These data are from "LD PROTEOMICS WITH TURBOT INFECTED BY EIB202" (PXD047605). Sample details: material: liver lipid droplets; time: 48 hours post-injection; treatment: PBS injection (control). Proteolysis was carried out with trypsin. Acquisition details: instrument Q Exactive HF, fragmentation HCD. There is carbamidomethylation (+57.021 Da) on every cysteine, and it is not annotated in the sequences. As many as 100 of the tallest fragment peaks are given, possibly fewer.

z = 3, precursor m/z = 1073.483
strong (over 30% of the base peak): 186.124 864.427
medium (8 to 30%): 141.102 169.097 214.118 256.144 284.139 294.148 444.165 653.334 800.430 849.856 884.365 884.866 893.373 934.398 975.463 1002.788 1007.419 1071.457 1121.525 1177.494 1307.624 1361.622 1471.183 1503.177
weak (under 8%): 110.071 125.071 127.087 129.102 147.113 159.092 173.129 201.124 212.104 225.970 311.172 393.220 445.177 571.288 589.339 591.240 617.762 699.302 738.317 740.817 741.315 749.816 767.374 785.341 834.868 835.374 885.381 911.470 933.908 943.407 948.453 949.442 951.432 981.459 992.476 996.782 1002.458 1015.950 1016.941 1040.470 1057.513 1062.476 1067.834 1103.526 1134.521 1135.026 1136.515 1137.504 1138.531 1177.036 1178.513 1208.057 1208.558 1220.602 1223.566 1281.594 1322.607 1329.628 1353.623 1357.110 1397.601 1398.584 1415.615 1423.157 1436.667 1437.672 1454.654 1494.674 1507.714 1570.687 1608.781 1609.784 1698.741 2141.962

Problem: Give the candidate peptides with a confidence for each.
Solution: NVPWCFFSTNHGYTAESVEQPNPYVM[Oxidation]K, 0.99

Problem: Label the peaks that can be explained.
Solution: H immonium 110.071, y1-H2O 129.102, y1 147.113, W immonium 159.092, a2 186.124, int PN 212.104, b2 214.118, int PW-CO 256.144, int PW 284.139, y2 294.148, b3 311.172, y3 393.220, int PNPYV 571.288, y5-CH4SO 589.339, int PWCF 591.240, y5 653.334, y6 767.374, y7-CH4SO 800.430, y7 864.427, b7-NH3 934.398, b7 951.432, y8-NH3 975.463, y8 992.476, y18++ 1040.470, y9-H2O 1103.526, y9 1121.525, y20++ 1134.521, y20++ isotope 1135.026, y21++ 1208.057, y21++ isotope 1208.558, y10 1220.602, y22++ 1281.594, y11 1307.624, y23++ 1361.622, y12 1436.667, y12 isotope 1437.672, y24++ 1454.654, y25-NH3++ 1494.674, y25++ 1503.177, y13 1507.714, y14 1608.781, y14 isotope 1609.784

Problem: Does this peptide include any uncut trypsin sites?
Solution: Zero missed sites.

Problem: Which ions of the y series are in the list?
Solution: y1, y2, y3, y5, y6, y7, y8, y9, y10, y11, y12, y13, y14, y18, y20, y21, y22, y23, y24 and y25.

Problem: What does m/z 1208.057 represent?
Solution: At m/z 1208.057: y21++, corresponding to the last 21 residues (FSTNHGYTAESVEQPNPYVMK), charge 2+.